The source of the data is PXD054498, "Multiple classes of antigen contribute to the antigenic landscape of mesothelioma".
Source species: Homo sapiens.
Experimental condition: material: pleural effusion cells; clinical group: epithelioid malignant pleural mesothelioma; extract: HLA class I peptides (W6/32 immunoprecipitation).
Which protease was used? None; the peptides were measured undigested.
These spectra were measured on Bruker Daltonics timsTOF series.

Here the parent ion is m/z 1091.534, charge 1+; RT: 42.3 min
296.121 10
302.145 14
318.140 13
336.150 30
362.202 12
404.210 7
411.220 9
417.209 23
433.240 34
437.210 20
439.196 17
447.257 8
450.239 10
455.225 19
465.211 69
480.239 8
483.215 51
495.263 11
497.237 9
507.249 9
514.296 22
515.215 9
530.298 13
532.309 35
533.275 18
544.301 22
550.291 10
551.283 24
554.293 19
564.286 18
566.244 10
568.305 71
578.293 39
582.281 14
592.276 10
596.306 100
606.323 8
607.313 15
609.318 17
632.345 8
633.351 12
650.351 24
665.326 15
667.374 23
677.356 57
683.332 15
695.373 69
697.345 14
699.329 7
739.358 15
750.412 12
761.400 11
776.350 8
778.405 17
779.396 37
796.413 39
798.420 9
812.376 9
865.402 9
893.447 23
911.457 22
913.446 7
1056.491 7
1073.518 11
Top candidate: FTSFISLYN
How sure: possible
Alternative assignments: YATFIVTNY (possible)
Another sequence also explains some of the peaks.
Measured neutral mass: 1090.527 Da
Marked peaks, taking the likeliest candidate:
296.121 → y2
336.150 → b3
455.225 → a4
465.211 → b4-H2O
483.215 → b4
568.305 → a5
578.293 → b5-H2O
596.306 → b5
609.318 → y5
665.326 → b6-H2O
683.332 → b6
739.358 → y6-NH3
778.405 → b7-H2O
796.413 → b7
1073.518 → prec-H2O